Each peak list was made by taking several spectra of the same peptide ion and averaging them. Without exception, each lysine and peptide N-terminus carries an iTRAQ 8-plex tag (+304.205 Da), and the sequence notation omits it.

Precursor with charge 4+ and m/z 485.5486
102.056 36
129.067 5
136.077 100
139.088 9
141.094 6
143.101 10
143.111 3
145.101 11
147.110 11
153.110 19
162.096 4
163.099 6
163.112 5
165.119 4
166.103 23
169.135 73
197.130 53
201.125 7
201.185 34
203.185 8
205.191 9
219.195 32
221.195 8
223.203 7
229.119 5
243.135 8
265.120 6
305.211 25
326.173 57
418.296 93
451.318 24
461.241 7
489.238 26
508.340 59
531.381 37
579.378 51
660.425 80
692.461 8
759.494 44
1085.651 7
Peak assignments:
y1: 451.318
y2: 508.340
y3: 579.378
y4: 692.461
b1: 418.296
b2: 531.381
b3: 660.425
b4: 759.494
int(AG): 129.067
int(VP-28): 169.135
int(VP): 197.130
int(EV-28): 201.125
int(EV): 229.119
int(IE): 243.135
int(EVP): 326.173
int(PVEY): 489.238
immonium E: 102.056
immonium Y: 136.077
cleaved tag: 305.211
Peptide: LIEVPVEYIAGK 0.99
Modified residues: only the fixed ones | Molecular formula: C77[13C]14H151N19[15N]2O24 | Monoisotopic mass: 1938.1651 Da | Protein: DNA-directed RNA polymerase subunit beta (rpoB, P0A8V2) | Residues the ladder does not order: P5-Y8

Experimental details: The specimen is from Escherichia coli. Fragmentation method: HCD.